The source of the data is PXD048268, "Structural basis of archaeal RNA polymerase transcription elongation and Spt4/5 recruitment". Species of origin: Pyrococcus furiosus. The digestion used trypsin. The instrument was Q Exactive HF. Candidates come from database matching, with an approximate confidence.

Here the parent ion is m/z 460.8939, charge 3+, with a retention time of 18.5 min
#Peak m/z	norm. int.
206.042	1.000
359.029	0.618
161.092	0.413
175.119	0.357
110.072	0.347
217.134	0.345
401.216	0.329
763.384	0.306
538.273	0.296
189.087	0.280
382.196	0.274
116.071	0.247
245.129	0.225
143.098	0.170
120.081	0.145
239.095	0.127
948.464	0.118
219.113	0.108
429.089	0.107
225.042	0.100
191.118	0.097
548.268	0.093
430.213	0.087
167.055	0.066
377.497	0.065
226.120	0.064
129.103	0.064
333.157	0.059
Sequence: TSPFANPQHPER
Confidence: 0.99
Not ruled out: n/a
Theoretical neutral mass: 1379.6582 Da | Error: +1.2 ppm | Share of listed intensity explained: 61% | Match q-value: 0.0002 | Protein match: Small ribosomal subunit protein uS4 (rps4, P61993) | Species: Pyrococcus furiosus | Stretches of unproven order: T1-S2, A5-N6, P7-Q8, P10-E11
Peak identities:
175.119 → y1
401.216 → y3
538.273 → y4
763.384 → y6
382.196 → y6^2
948.464 → y8
548.268 → y9^2
189.087 → b2
430.213 → y7-H2O^2
161.092 → a2
191.118 → internal-FA-CO
217.134 → internal-PF-CO
219.113 → internal-FA
226.120 → internal-PQ
245.129 → internal-PF
333.157 → internal-FAN
110.072 → imm H
120.081 → imm F